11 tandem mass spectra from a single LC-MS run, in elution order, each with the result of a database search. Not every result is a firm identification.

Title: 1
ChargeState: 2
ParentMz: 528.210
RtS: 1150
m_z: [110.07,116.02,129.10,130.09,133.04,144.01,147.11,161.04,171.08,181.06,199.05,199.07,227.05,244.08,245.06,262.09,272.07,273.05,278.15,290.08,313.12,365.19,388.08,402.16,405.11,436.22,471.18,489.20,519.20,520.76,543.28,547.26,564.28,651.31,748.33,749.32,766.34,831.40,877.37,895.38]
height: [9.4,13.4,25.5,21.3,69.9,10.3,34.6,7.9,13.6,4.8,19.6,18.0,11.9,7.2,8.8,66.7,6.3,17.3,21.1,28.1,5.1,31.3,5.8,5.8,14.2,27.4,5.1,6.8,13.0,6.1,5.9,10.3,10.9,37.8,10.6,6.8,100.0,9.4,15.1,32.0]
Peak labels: {"y1-H2O": 129.10, "y1-NH3": 130.09, "a1": 133.04, "y1": 147.11, "a2": 262.09, "b2-H2O": 272.07, "y2": 278.15, "b2": 290.08, "y3": 365.19, "internal DSQA": 402.16, "b3": 405.11, "y4": 436.22, "parent-H2O^2+": 519.20, "y5-NH3": 547.26, "y5": 564.28, "y6": 651.31, "y7-H2O": 748.33, "y7": 766.34, "y8-H2O": 877.37, "y8": 895.38}
Candidate peptides:
* C[+57.0215]EDSQASMK - 99%
Precursor neutral mass: 1054.405 Da

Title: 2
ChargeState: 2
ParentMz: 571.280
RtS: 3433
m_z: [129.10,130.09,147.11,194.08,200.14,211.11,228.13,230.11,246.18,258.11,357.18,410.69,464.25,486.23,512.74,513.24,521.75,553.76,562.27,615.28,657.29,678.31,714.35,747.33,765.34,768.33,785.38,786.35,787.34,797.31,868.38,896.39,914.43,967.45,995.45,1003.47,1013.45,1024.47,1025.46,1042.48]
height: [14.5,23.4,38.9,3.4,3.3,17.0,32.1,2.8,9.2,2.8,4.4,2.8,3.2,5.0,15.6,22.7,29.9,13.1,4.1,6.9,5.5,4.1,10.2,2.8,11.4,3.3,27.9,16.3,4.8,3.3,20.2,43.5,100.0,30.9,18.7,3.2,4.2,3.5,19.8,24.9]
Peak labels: {"y1-H2O": 129.10, "y1-NH3": 130.09, "y1": 147.11, "a2": 200.14, "b2-NH3": 211.11, "b2": 228.13, "internal QE-CO": 230.11, "y2": 246.18, "internal QE": 258.11, "b3": 357.18, "y4": 464.25, "y9-H2O^2+": 512.74, "y9-NH3^2+": 513.24, "y9^2+": 521.75, "parent-H2O^2+": 562.27, "y5": 615.28, "b6": 678.31, "y6": 714.35, "b7-H2O": 747.33, "b7": 765.34, "y7": 785.38, "a8": 868.38, "b8": 896.39, "y8": 914.43, "a9": 967.45, "b9": 995.45, "y9-H2O": 1024.47, "y9-NH3": 1025.46, "y9": 1042.48}
Candidate peptides:
* VQEAVESMVK with a sodium ion in place of a proton (+21.982 Da); the site is not settled - 90%
Precursor neutral mass: 1140.545 Da

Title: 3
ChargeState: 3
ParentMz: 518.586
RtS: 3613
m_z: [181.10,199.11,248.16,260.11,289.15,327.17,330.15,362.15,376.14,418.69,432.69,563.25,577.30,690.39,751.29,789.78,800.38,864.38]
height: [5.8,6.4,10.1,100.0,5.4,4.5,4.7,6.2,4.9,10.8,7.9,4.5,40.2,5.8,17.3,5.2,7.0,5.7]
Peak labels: {"y3-H2O^2+": 181.10, "internal PT": 199.11, "y2": 248.16, "y5^2+": 289.15, "internal PTM": 330.15, "b6^2+": 376.14, "b7^2+": 432.69, "y5": 577.30, "y6": 690.39, "b6": 751.29, "b7": 864.38}
Candidate peptides:
* VDDHM[+15.9949]HLIPTMTK - 80%
Precursor neutral mass: 1552.736 Da

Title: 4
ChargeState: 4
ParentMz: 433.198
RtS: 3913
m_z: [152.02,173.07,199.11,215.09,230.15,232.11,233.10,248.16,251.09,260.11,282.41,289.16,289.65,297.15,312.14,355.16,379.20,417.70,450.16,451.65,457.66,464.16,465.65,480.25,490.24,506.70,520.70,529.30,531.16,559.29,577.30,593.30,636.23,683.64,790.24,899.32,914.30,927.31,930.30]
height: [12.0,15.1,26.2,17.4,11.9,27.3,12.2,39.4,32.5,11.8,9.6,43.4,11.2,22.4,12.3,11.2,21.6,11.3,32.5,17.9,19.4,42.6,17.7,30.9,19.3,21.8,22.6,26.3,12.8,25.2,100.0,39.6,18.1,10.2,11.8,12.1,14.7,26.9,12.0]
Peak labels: {"internal PT": 199.11, "internal TM-H2O": 215.09, "y2-H2O": 230.15, "a2": 232.11, "internal TM": 233.10, "y2": 248.16, "b2": 260.11, "y5^2+": 289.16, "y3": 379.20, "b7^2+": 464.16, "y4": 480.25, "b8^2+": 520.70, "y5-H2O": 559.29, "y5": 577.30, "b6": 790.24, "b7": 927.31}
Candidate peptides:
* C[+57.0215]VDDHM[+31.9898]HLIPTMTK - 80%
Precursor neutral mass: 1728.763 Da

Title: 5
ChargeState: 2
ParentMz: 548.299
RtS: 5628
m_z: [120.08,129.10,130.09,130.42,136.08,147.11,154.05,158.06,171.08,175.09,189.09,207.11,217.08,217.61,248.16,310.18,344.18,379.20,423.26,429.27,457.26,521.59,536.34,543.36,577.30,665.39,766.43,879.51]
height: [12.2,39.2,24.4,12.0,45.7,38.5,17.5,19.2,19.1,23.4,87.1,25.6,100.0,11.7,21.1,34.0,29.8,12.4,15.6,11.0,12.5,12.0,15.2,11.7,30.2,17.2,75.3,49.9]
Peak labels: {"y1-H2O": 129.10, "y1-NH3": 130.09, "imm(Y)": 136.08, "y1": 147.11, "a2": 189.09, "b2": 217.08, "y2": 310.18, "internal EIT": 344.18, "y3": 423.26, "internal ITEL": 457.26, "y4": 536.34, "y5": 665.39, "y6": 766.43, "y7": 879.51}
Candidate peptides:
* SEITELLYK - 99%
Precursor neutral mass: 1094.583 Da

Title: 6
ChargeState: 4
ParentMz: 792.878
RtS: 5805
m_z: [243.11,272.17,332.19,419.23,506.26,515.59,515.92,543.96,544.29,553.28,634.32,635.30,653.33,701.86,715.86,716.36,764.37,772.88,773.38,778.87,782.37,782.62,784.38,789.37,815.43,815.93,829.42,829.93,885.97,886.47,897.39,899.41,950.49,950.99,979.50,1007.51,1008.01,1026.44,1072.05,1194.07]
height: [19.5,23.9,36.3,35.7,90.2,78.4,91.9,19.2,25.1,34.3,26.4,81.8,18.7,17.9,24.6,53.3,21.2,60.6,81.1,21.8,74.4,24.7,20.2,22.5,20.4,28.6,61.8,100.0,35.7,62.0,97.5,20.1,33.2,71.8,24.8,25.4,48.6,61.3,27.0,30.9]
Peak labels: {"internal GGQ": 243.11, "y4": 332.19, "y5": 419.23, "y6": 506.26, "b12^3+": 515.92, "b15^3+": 634.32, "y7": 635.30, "b16^3+": 653.33, "b11^2+": 715.86, "y8-H2O": 764.37, "b12^2+": 773.38, "y8": 782.37, "b13^2+": 829.93, "b14^2+": 886.47, "y9": 897.39, "b15^2+": 950.99, "b16^2+": 979.50, "b17^2+": 1008.01, "y10": 1026.44, "b18^2+": 1072.05, "b20^2+": 1194.07}
Candidate peptides:
* MRLEKEIETYHN[+0.9840]LLEGGQEDFESSGAGK - 40%
* MRLEKEIETYHNLLEGGQ[+0.9840]EDFESSGAGK - 30%
* MRLEKEIETYHNLLEGGQEDFESSGAGK picked at isotope +1 - 10%
Precursor neutral mass: 3167.483 Da

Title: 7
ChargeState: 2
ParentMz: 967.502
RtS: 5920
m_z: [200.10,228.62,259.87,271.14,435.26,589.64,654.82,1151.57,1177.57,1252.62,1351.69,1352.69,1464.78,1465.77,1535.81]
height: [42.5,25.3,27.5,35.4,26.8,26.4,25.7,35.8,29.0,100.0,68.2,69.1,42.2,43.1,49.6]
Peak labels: {"b2": 200.10, "b3": 271.14, "y9": 1151.57, "y10": 1252.62, "y11": 1351.69, "b13-NH3": 1352.69, "y12": 1464.78, "y12 iso1": 1465.77, "y13": 1535.81}
Candidate peptides:
* AQAQALVTSELEKFQDR - 90%
Precursor neutral mass: 1932.989 Da

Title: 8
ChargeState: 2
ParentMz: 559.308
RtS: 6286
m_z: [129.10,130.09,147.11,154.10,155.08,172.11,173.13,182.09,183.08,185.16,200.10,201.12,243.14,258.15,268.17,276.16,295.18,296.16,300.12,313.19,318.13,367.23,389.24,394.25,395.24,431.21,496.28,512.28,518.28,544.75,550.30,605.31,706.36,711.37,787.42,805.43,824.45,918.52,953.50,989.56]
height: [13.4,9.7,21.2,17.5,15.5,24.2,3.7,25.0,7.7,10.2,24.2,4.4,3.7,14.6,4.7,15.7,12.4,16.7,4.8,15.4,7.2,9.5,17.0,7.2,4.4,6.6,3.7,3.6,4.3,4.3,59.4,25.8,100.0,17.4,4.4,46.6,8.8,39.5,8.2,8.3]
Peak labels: {"y1-H2O": 129.10, "y1-NH3": 130.09, "y1": 147.11, "a2": 172.11, "internal VT-CO": 173.13, "b2-H2O": 182.09, "b2-NH3": 183.08, "b2": 200.10, "internal VT": 201.12, "internal EL": 243.14, "y2-H2O": 258.15, "y2": 276.16, "b3-H2O": 295.18, "b3-NH3": 296.16, "internal TSE-H2O": 300.12, "b3": 313.19, "internal TSE": 318.13, "y3": 389.24, "b4-H2O": 394.25, "internal TSEL": 431.21, "b5-NH3": 496.28, "y4": 518.28, "parent-H2O^2+": 550.30, "y5": 605.31, "y6": 706.36, "b7-H2O": 711.37, "y7-H2O": 787.42, "y7": 805.43, "b8-H2O": 824.45, "y8": 918.52, "b9-H2O": 953.50, "y9": 989.56}
Candidate peptides:
* QALVTSELEK - 99%
Precursor neutral mass: 1116.601 Da

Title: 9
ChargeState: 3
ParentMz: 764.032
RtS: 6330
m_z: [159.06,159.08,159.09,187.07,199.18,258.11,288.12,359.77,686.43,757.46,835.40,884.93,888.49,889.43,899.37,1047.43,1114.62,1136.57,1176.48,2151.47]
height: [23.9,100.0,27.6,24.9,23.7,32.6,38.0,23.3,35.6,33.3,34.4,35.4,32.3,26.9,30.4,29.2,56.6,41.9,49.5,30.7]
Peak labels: {"b2": 159.08, "internal GE": 187.07, "internal GEA": 258.11, "b3": 288.12, "y6": 686.43, "y7": 757.46, "y14^2+": 835.40, "y15^2+": 884.93, "y8": 888.49, "b9": 1047.43, "b10": 1176.48}
Candidate peptides:
* TGEAYVQFEEPEMANQALLK + a sodium ion in place of a proton (+21.982 Da) (site open) - 40%
Precursor neutral mass: 2289.074 Da

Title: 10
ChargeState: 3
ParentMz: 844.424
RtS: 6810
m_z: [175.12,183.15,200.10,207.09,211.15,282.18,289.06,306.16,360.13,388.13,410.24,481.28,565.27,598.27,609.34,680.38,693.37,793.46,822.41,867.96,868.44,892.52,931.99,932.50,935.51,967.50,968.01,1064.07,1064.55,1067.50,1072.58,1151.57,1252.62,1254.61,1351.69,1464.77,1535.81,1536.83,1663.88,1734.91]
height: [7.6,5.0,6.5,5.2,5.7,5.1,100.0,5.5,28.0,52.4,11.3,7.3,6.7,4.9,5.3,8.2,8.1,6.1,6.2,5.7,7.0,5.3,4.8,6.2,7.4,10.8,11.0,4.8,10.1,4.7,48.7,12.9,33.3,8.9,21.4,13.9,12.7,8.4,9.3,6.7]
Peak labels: {"y1": 175.12, "internal PL-CO": 183.15, "internal AQ": 200.10, "internal PL": 211.15, "internal PLA": 282.18, "b2": 289.06, "a3": 360.13, "b3": 388.13, "internal PLAQ": 410.24, "internal PLAQA": 481.28, "y4": 565.27, "b5": 598.27, "internal PLAQAQ": 609.34, "y5": 693.37, "y6": 822.41, "y15^2+": 867.96, "y16^2+": 931.99, "y16^2+ iso1": 932.50, "y7": 935.51, "y17^2+": 967.50, "y19-NH3^2+": 1064.07, "y8": 1064.55, "b10": 1067.50, "y19^2+": 1072.58, "y9": 1151.57, "y10": 1252.62, "y11": 1351.69, "y12": 1464.77, "y13": 1535.81, "y14": 1663.88, "y15": 1734.91}
Candidate peptides:
* C[+47.9847]HVPLAQAQALVTSELEKFQDR - 90%
Precursor neutral mass: 2530.250 Da

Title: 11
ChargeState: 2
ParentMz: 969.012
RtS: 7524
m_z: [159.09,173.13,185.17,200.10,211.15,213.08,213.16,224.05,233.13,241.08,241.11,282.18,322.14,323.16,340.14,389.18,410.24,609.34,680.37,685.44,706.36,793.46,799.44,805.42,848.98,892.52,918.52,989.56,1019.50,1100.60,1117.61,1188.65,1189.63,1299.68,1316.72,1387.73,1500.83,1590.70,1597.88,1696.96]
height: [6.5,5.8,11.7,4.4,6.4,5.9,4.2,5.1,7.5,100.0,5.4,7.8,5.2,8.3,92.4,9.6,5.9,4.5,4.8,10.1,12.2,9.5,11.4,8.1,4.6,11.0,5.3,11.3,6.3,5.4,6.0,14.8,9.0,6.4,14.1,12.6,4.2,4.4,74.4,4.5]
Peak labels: {"internal LV-CO": 185.17, "internal AQ": 200.10, "internal PL": 211.15, "a2": 213.08, "internal LV": 213.16, "b2": 241.08, "internal PLA": 282.18, "b3-H2O": 322.14, "b3": 340.14, "internal PLAQ": 410.24, "y6": 706.36, "y15^2+": 799.44, "y7": 805.42, "y16^2+": 848.98, "y8": 918.52, "y9": 989.56, "b10": 1019.50, "y10-NH3": 1100.60, "y10": 1117.61, "y11": 1188.65, "y12-NH3": 1299.68, "y12": 1316.72, "y13": 1387.73, "y14": 1500.83, "y15": 1597.88, "y16": 1696.96}
Candidate peptides:
* CHVPLAQAQALVTSELEK - 99%
Precursor neutral mass: 1936.009 Da

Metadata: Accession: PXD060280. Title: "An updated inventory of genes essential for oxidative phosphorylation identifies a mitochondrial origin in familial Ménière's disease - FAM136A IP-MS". In terms of species, the sample is from Homo sapiens. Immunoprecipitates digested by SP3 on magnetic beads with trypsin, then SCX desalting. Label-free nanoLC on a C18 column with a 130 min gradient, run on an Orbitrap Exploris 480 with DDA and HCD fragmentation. The sample was digested using trypsin. Which instrument and fragmentation? Orbitrap Exploris 480 and HCD.